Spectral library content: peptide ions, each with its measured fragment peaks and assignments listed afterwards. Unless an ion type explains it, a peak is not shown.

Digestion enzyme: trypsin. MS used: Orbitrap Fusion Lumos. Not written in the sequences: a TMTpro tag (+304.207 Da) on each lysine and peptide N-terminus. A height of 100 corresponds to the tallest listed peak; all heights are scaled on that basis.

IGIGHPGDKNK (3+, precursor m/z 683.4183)
305.22 21 whole tag
390.30 14 a_1
391.75 10 b_5++
418.30 31 b_1
451.32 17 y_1
475.32 23 b_2
499.34 18 y_3++
560.41 13 a_3
565.36 11 y_2
588.40 22 b_3
633.89 100 y_6++
645.43 31 b_4
730.92 8 y_8++
754.49 34 a_5
782.48 38 b_5
815.98 11 y_10++
1051.58 14 b_8
1266.77 22 y_6
Estimated confidence: 0.99

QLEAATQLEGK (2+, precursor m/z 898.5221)
305.21 24 whole tag
405.28 17 a_1
433.27 100 b_1
451.32 32 y_1
508.34 89 y_2
518.36 11 a_2
546.36 46 b_2
619.37 8 y_3-H2O
637.38 60 y_3
647.41 11 a_3
675.40 80 b_3
718.44 8 a_4
746.44 70 b_4
750.47 47 y_4
789.48 8 a_5
817.47 73 b_5
861.50 11 y_5-NH3
878.53 32 y_5
889.52 33 parent-H2O++
900.51 11 b_6-H2O
918.52 41 b_6
979.57 56 y_6
1028.57 20 b_7-H2O
1032.60 4 y_7-H2O
1046.58 50 b_7
1050.61 41 y_7
1103.64 4 y_8-H2O
1121.65 48 y_8
1159.66 43 b_8
1232.68 6 y_9-H2O
1250.69 28 y_9
1260.70 5 a_9
1288.70 47 b_9
1345.74 14 b_10
1363.77 39 y_10
Estimated confidence: 0.99

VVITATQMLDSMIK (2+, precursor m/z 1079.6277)
305.21 19 whole tag
376.29 26 a_1
404.28 100 b_1
451.32 71 y_1
475.35 8 a_2
503.35 69 b_2
564.41 27 y_2
616.43 58 b_3
695.44 6 y_3
699.46 6 b_4-H2O
717.48 27 b_4
770.51 10 b_5-H2O
782.48 42 y_4
788.52 29 b_5
889.57 20 b_6
897.51 16 y_5
999.61 7 b_7-H2O
1000.62 8 b_7-H2O 13C
1010.59 10 y_6
1017.63 13 b_7
1018.63 14 b_7 13C
1071.12 23 parent-NH3++
1141.64 11 y_7
1148.66 12 b_8
1149.67 13 b_8 13C
1370.75 9 y_9
1376.78 8 b_10
1441.77 9 y_10
1542.81 11 y_11
1577.83 9 b_12-NH3
1655.89 8 y_12
1656.90 12 y_12 13C
Estimated confidence: 0.99